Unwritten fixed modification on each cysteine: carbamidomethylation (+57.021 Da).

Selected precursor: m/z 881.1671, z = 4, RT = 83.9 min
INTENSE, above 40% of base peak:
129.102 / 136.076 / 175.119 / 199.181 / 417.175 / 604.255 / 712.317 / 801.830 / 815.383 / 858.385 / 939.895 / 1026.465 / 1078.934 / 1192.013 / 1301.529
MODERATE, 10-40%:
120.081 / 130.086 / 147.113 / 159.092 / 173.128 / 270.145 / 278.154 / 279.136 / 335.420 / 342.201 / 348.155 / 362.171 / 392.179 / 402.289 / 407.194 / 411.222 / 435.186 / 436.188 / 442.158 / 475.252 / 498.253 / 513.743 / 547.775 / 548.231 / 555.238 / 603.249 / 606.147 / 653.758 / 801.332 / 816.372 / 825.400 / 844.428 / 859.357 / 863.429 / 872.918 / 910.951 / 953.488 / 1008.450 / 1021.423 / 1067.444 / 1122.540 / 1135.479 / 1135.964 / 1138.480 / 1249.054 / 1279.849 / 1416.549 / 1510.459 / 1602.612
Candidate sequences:
1. GEKPNGEINSILLDYYLWDYAHDHREDMK: 0.90
Modifications: none
Precursor error: +1.0 ppm
Share of listed intensity explained: 53%
Bonds covered: 15 of 28
Species: Homo sapiens
Precursor neutral mass: 3520.639 Da
Residues the ladder does not order: G1-E7, N9-S10, W18-Y20, H22-D23, H24-D27
Identified fragments:
129.10: y1-H2O+
815.38: y6+
939.90: y14++
136.08: immonium Y
858.39: y13++
1192.01: y18++
1078.93: y16++
1026.47: b10+
712.32: b7+
801.83: y12++
147.11: y1+
348.16: b7-NH3++
1021.42: y15++
1135.48: y17++
513.74: b10++
1008.45: b10-H2O+
555.24: LDYY internal
1067.44: y8+
825.40: b8+
159.09: immonium W
1138.48: y9+
342.20: LLD internal
130.09: y1-NH3+
392.18: LDY internal
278.15: y2+
442.16: DYY internal
1122.54: b11-NH3+

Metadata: Sample source (organism): Homo sapiens. Sample details: clinical group: histologically normal; time: fetal; material: liver; extract: basic reversed-phase peptide fractionation; method: basic reversed-phase fractionation, LTQ Orbitrap Elite; fraction: 30. Protease for the digest: trypsin. The peptide ions were fragmented by HCD.